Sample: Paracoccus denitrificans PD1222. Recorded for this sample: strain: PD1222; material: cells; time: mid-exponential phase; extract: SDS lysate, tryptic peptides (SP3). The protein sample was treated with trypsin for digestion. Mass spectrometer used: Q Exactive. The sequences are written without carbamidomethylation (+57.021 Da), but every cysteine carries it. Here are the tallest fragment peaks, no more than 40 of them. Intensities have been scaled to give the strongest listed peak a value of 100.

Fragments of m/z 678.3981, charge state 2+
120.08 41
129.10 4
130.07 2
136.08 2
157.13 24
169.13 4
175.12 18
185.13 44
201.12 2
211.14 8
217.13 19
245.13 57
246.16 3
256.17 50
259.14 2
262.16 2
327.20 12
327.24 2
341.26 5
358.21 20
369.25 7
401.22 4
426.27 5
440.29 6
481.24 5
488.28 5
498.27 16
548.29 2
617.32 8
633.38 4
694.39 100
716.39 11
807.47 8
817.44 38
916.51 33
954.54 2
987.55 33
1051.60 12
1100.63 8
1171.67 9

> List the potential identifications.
{"ALALAVTVEELAR": "99%"}

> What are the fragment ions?
a2 157.13
y1 175.12
b2 185.13
int VT 201.12
y2 246.16
b3 256.17
a4 341.26
b4 369.25
b5 440.29
y4 488.28
y5 617.32
y6 716.39
y7 817.44
y8 916.51
y9 987.55
y10 1100.63
y11 1171.67
Further peaks fit a co-eluting peptide: VGFPFIPVPPER, charge 2, m/z 677.88; its peaks: b4 401.22, y4 498.27, b5 548.29, y6 694.39, y7 807.47, b9 954.54, b10 1051.60